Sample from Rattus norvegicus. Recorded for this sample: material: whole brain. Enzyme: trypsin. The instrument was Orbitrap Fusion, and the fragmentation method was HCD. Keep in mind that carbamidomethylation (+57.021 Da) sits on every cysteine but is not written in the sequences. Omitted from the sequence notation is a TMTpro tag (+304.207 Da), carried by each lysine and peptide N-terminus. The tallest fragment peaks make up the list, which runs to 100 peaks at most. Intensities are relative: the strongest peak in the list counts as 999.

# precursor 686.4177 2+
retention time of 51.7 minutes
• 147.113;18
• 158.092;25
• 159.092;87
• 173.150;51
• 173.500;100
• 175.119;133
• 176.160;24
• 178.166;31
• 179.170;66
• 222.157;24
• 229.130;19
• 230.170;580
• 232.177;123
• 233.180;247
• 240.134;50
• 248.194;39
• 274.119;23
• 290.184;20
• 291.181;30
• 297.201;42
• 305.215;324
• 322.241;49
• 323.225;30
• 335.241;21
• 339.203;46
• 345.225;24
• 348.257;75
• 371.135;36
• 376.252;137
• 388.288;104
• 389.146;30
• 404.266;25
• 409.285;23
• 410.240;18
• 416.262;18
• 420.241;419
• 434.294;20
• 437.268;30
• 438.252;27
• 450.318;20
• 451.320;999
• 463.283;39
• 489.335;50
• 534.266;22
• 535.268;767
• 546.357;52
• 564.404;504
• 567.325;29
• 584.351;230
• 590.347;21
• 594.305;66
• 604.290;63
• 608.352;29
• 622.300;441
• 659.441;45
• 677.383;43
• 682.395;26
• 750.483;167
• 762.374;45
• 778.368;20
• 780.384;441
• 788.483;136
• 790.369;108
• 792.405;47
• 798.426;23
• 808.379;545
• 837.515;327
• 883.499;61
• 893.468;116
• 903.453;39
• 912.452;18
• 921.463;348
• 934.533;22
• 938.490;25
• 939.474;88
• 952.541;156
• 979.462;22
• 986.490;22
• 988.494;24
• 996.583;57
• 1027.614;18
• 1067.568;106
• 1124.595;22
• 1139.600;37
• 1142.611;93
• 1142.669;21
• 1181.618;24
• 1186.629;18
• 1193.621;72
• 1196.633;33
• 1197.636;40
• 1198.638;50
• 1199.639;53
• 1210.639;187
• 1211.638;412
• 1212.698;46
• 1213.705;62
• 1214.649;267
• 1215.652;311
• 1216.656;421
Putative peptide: ALGIEPAAVAR (strong)
Mods: only the fixed ones
Molecular formula: C55[13C]7H107N15[15N]2O17
Calculated monoisotopic mass: 1370.8206 Da
Explained intensity: 12%
Bonds covered: 8 of 10
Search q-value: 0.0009
Protein match: Immunity-related GTPase Q (Irgq, A0ABK0M2S5)
Location: 599-609
Protein's organism: Rattus norvegicus
Measured neutral mass: 1370.821 Da
Identified fragments: y(1)-NH3 at 158.092 | y(1) at 175.119 | y(2)-NH3 at 229.130 | tag ion at 305.215 | y(3) at 345.225 | a(1) at 348.257 | b(1) at 376.252 | y(4) at 416.262 | b(2) at 489.335 | b(3) at 546.357 | y(6)-NH3 at 567.325 | y(6) at 584.351 | b(4) at 659.441 | b(5) at 788.483 | y(9) at 883.499 | y(10) at 996.583 | b(8) at 1027.614